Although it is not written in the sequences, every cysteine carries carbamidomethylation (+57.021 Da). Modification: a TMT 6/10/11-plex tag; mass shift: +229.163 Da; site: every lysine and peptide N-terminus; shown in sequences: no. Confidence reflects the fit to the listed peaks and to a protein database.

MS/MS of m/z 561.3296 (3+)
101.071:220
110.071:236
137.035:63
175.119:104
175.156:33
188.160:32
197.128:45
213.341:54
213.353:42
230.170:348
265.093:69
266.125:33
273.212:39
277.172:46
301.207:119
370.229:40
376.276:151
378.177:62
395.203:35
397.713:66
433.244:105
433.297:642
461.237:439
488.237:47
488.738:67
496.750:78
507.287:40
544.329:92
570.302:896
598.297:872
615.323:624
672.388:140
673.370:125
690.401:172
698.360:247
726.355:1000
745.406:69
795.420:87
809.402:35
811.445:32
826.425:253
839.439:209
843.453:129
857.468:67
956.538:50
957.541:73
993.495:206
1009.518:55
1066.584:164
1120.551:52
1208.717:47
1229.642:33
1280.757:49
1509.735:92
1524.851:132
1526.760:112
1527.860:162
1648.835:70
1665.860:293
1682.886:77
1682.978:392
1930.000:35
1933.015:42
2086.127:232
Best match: GAKEHGAVAVER
Match probability: 60%
Assigned peaks:
230.170,tag ion
110.071,imm H
175.119,y1+
1208.717,b8+

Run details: Organism of origin: Homo sapiens. Recorded for this sample: material: esophageal biopsy; multiplexed: Barrett's esophagus, paired adjacent normal and non-Barrett's control biopsies. The peptides come from proteins digested with trypsin. Which instrument? Q Exactive HF-X. Fragments with a clear isotope pattern were recalculated as singly charged ions.